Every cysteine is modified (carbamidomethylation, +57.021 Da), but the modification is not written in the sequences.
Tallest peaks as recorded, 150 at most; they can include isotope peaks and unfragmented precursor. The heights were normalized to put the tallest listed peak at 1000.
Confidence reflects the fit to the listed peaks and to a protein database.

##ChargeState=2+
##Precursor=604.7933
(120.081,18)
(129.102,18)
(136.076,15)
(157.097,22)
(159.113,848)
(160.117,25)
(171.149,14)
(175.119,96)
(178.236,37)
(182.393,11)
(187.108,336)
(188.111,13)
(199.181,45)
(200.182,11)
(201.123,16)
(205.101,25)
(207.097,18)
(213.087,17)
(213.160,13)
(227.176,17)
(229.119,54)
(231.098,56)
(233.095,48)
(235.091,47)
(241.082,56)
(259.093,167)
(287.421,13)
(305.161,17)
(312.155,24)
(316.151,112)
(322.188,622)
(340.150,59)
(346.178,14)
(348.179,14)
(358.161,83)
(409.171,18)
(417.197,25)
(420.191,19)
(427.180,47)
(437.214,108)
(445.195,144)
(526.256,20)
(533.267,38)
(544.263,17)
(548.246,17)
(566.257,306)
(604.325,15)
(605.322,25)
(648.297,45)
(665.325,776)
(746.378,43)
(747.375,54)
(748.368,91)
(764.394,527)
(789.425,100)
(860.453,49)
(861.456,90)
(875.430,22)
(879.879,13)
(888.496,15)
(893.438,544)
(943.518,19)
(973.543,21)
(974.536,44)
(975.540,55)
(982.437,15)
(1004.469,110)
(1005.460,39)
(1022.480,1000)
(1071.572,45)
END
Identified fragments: 175.119 [y1] | 322.188 [y2] | 437.214 [y3] | 566.257 [y4] | 665.325 [y5] | 764.394 [y6] | 893.438 [y7] | 1022.480 [y8] | 187.108 [b2] | 316.151 [b3] | 445.195 [b4] | 544.263 [b5] | 305.161 [y2-NH3] | 420.191 [y3-NH3] | 548.246 [y4-H2O] | 648.297 [y5-NH3] | 746.378 [y6-H2O] | 747.375 [y6-NH3] | 875.430 [y7-H2O] | 1004.469 [y8-H2O] | 1005.460 [y8-NH3] | 427.180 [b4-H2O] | 526.256 [b5-H2O] | 159.113 [a2] | 417.197 [a4] | 201.123 [int(VE-CO)] | 229.119 [int(VE)] | 231.098 [int(EE-CO)] | 241.082 [int(EE-H2O)] | 259.093 [int(EE)] | 340.150 [int(VEE-H2O)] | 358.161 [int(VEE)] | 120.081 [immonium F] | 160.117 [a2+i] | 188.111 [b2+i]
Top hit: SVEEVVEDFR (firm, 99%)
Mods: none | Chemical formula: C52H81N13O20 | Bond coverage: 8 of 9 | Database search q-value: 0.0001 | Precursor neutral mass: 1207.572 Da

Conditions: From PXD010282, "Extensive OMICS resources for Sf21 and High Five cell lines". The study's record names Spodoptera frugiperda and Trichoplusia ni. Experimental condition: strain: High Five; material: cells; extract: tryptic peptides, high pH reversed-phase prefractionated; method: MaxQuant Andromeda peak list, HCD FTMS. The protease here was trypsin. Multiply charged fragments may be listed at their singly charged m/z, since the data were charge-deconvoluted.